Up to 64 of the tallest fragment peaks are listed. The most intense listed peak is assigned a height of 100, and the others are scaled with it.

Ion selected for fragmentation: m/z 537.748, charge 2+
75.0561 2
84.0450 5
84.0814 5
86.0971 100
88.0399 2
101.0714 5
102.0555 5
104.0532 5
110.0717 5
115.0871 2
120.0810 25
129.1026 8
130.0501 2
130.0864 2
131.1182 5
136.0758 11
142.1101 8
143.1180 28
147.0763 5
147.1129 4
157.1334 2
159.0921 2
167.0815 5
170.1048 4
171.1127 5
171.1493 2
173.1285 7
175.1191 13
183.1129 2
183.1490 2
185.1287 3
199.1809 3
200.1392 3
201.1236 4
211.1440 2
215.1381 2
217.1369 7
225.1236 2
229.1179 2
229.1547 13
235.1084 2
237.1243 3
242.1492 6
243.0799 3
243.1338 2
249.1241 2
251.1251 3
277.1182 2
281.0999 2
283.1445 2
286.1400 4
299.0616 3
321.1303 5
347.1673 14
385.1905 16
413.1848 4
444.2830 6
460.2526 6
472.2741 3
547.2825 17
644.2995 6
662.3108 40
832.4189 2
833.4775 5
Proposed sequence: [Gln->pyro-Glu]-QMGIDSLGDR
ID confidence: almost certain, 99%
Modifications: cyclisation to pyroglutamate on the N-terminus
Backbone bonds with an ion: 6 of 9
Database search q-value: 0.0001
Measured neutral mass: 1073.481 Da
Order not fixed by the main ion series: Q1-M2, G3-I4, G8-D9
Matched peaks: 86.0971 = L/I immonium; 662.3108 = y6; 143.1180 = GI-CO internal; 547.2825 = y5; 385.1905 = a4; 347.1673 = y3; 175.1191 = y1; 173.1285 = SL-CO internal; 644.2995 = y6-H2O; 460.2526 = y4; 171.1127 = GI internal; 84.0450 = a1; 101.0714 = Q immonium; 104.0532 = M immonium; 286.1400 = GID internal; 201.1236 = SL internal; 413.1848 = b4; 243.0799 = b2; 832.4189 = y8; 229.1179 = ID internal; 88.0399 = D immonium; 183.1129 = SL-H2O internal

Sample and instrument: Source species: Giardia lamblia ATCC 50803. The sample: material: trophozoite cells; medium: TYI-S-33; strain: WB-C6; genotype: parental, metronidazole sensitive. The proteins were cleaved with trypsin. Data were collected with HCD fragmentation on Q Exactive Plus.